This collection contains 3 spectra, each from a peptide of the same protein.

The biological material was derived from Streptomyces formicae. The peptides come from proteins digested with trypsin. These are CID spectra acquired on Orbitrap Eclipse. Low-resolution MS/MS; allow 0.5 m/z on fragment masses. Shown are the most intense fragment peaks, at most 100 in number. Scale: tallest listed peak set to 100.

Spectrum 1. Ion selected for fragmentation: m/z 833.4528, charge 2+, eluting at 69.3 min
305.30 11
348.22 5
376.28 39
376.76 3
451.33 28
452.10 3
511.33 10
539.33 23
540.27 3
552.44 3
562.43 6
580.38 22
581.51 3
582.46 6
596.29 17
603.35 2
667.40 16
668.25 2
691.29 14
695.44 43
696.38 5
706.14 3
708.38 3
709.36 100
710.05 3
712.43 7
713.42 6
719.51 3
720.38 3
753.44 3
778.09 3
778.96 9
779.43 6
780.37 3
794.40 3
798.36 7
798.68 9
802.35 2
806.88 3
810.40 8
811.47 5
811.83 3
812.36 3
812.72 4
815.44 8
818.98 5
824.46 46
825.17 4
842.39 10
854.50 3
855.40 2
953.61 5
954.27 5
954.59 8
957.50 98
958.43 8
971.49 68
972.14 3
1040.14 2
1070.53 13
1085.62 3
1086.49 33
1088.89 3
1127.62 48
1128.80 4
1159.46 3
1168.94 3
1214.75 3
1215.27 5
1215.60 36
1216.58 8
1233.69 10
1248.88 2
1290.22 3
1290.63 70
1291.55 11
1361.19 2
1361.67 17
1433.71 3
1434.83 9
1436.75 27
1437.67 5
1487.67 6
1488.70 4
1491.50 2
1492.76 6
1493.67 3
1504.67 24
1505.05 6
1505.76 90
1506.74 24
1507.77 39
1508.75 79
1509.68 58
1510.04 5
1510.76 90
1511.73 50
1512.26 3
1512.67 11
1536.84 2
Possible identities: {"[TMTpro]-AYGVFDEEK[TMTpro]": "firm"}
Peaks accounted for:
* 348.22 = a1+
* 376.28 = b1+
* 451.33 = y1+
* 511.33 = a2+
* 539.33 = b2+
* 540.27 = b2+ M+1
* 562.43 = y2-H2O+
* 580.38 = y2+
* 581.51 = y2+ M+1
* 596.29 = b3+
* 667.40 = a4+
* 695.44 = b4+
* 696.38 = b4+ M+1
* 709.36 = y3+
* 842.39 = b5+
* 957.50 = b6+
* 958.43 = b6+ M+1
* 971.49 = y5+
* 1070.53 = y6+
* 1086.49 = b7+
* 1127.62 = y7+
* 1128.80 = y7+ M+1
* 1215.60 = b8+
* 1216.58 = b8+ M+1
* 1290.63 = y8+
* 1291.55 = y8+ M+1

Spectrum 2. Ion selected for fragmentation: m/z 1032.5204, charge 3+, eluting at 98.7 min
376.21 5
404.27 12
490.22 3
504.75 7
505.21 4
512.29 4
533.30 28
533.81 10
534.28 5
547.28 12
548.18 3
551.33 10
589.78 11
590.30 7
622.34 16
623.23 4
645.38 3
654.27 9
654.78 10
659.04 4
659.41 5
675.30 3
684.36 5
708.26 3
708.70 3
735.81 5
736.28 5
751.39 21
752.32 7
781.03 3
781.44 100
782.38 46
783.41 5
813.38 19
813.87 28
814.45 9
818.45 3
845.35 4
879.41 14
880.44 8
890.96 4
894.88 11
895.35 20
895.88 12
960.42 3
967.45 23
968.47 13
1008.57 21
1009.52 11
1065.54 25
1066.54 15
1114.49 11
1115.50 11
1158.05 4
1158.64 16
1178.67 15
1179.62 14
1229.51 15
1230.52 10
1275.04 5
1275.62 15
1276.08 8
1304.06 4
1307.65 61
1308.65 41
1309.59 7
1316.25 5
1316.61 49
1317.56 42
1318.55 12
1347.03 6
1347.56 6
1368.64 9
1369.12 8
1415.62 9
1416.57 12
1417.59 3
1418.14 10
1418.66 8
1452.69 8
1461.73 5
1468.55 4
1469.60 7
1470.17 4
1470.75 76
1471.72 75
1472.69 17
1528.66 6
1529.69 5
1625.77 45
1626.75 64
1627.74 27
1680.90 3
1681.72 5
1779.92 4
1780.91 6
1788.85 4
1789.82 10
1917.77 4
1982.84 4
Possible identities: {"[TMTpro]-VFAEQEGLEYPLVSDFWPHGEVSR": "firm"}
Peaks accounted for:
* 404.27 = b1+
* 490.22 = y4+
* 533.30 = b2-H2O+ or b7++
* 547.28 = y5+
* 548.18 = y5+ M+1
* 551.33 = b2+
* 589.78 = b8++
* 622.34 = b3+
* 623.23 = b3+ M+1
* 684.36 = y6+
* 708.26 = y12++
* 751.39 = b4+
* 752.32 = b4+ M+1
* 781.44 = y7+
* 782.38 = y7+ M+1
* 813.87 = y14++
* 879.41 = b5+
* 880.44 = b5+ M+1
* 895.35 = y15++
* 967.45 = y8+
* 968.47 = y8+ M+1
* 1008.57 = b6+
* 1009.52 = b6+ M+1
* 1065.54 = b7+
* 1066.54 = b7+ M+1
* 1114.49 = y9+
* 1158.05 = b17++
* 1178.67 = b8+
* 1179.62 = b8+ M+1
* 1229.51 = y10+
* 1230.52 = y10+ M+1
* 1275.62 = b19++
* 1307.65 = b9+
* 1308.65 = b9+ M+1
* 1316.61 = y11+
* 1317.56 = y11+ M+1
* 1368.64 = b21++
* 1415.62 = y12+
* 1418.14 = b22++
* 1470.75 = b10+
* 1471.72 = b10+ M+1
* 1528.66 = y13+
* 1529.69 = y13+ M+1
* 1625.77 = y14+
* 1680.90 = b12+
* 1779.92 = b13+
* 1788.85 = y15+
* 1917.77 = y16+

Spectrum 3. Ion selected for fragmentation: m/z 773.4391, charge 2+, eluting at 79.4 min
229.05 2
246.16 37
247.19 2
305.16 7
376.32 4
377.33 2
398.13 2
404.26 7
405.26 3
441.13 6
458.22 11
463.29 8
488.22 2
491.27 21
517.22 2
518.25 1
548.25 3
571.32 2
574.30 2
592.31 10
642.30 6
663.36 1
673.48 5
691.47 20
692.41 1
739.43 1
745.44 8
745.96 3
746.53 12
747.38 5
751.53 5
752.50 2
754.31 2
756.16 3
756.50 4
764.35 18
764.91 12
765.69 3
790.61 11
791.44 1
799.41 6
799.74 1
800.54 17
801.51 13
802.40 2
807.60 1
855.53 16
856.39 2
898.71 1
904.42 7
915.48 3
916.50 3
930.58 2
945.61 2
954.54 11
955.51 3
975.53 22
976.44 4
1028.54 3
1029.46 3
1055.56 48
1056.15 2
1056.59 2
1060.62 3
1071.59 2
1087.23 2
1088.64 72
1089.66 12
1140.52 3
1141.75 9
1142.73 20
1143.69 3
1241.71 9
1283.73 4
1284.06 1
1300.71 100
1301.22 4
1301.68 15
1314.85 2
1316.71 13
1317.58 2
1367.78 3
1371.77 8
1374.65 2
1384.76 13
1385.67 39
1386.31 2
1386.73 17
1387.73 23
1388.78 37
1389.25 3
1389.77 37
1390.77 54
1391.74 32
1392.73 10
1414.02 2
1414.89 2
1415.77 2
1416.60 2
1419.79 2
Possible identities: {"[TMTpro]-WTVVNALPDAR": "firm"}
Peaks accounted for:
* 246.16 = y2+
* 441.13 = y4-NH3+
* 458.22 = y4+
* 463.29 = a1+
* 491.27 = b1+
* 571.32 = y5+
* 592.31 = b2+
* 642.30 = y6+
* 673.48 = b3-H2O+
* 691.47 = b3+
* 692.41 = b3+ M+1
* 756.50 = y7+
* 764.35 = precursor-H2O++
* 790.61 = b4+
* 791.44 = b4+ M+1
* 855.53 = y8+
* 856.39 = y8+ M+1
* 904.42 = b5+
* 954.54 = y9+
* 955.51 = y9+ M+1
* 975.53 = b6+
* 976.44 = b6+ M+1
* 1055.56 = y10+
* 1060.62 = a7+
* 1071.59 = b7-NH3+
* 1088.64 = b7+
* 1089.66 = b7+ M+1
* 1283.73 = b9-NH3+
* 1300.71 = b9+
* 1371.77 = b10+

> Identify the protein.
Alkyl hydroperoxide reductase E (KY5_2445c, A0A291Q7J0).

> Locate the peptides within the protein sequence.
VFAEQEGLEYPLVSDFWPHGEVSR (83-106), AYGVFDEEK (107-115), WTVVNALPDAR (133-143).

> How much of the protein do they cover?
Out of 155 residues, 44; that is 28%.